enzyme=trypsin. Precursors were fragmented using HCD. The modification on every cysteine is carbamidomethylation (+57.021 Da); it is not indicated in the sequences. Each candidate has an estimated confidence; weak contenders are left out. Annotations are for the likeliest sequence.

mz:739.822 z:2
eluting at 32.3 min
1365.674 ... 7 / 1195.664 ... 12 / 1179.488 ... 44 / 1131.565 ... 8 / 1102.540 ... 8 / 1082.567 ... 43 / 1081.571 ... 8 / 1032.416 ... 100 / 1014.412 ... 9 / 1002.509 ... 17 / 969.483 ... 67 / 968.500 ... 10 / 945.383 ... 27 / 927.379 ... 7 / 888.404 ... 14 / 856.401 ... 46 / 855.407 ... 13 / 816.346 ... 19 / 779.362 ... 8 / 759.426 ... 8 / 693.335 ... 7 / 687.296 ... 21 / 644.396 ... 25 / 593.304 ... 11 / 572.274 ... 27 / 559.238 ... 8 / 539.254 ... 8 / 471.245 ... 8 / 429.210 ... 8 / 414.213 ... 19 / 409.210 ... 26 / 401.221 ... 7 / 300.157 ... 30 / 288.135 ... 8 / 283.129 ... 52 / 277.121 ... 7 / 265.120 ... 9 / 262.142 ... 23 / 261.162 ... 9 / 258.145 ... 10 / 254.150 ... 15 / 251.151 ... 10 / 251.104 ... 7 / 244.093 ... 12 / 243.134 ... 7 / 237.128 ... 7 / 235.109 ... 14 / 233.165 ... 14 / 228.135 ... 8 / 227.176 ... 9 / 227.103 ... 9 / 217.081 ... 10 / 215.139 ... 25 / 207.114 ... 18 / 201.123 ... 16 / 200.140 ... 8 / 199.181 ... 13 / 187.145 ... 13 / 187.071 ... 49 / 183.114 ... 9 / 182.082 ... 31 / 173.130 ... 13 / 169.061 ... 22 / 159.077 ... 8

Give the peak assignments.
262.142,y2
409.210,y3
572.274,y4
687.296,y5
816.346,y6
945.383,y7
1032.416,y8
1179.488,y9
187.071,b2
300.157,b3
927.379,y7-H2O
1014.412,y8-H2O
169.061,b2-H2O
429.210,b4-H2O
159.077,a2

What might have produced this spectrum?
EGLFSEEDYFDK
Reliability: 0.99

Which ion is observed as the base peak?
The ion y8 gives the peak at m/z 1032.416; it corresponds to the last 8 residues (SEEDYFDK), charge 1+.